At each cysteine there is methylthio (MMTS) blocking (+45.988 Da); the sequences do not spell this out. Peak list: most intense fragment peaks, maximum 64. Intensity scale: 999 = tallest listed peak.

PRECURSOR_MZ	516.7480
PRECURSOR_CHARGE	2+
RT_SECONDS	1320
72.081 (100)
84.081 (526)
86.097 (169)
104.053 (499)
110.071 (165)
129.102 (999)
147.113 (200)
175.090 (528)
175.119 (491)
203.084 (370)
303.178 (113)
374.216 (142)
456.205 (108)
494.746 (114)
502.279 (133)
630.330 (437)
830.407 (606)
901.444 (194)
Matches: {"MAAEQQAQR": 0.99}
Modifications: none | Elemental formula: C40H69N15O15S | Calculated mass: 1031.4818 Da | Bond coverage: 7 of 8 | Protein: Probable lipase MIL1 (MIL1, P43564) | Organism: Saccharomyces cerevisiae | Observed mass: 1031.481 Da | Residues the ladder does not order: A3-E4
Peak labels:
imm. M: 104.053
a2+: 175.090
y1+: 175.119
b2+: 203.084
y2+: 303.178
y3+: 374.216
y4+: 502.279
y5+: 630.330
y7+: 830.407
y8+: 901.444

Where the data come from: Biological source: Saccharomyces cerevisiae. Sample details: material: whole cell lysate, affinity pulldown eluate; medium: YPD; time: mid-exponential phase. The digesting enzyme was trypsin. Data acquired on Q Exactive.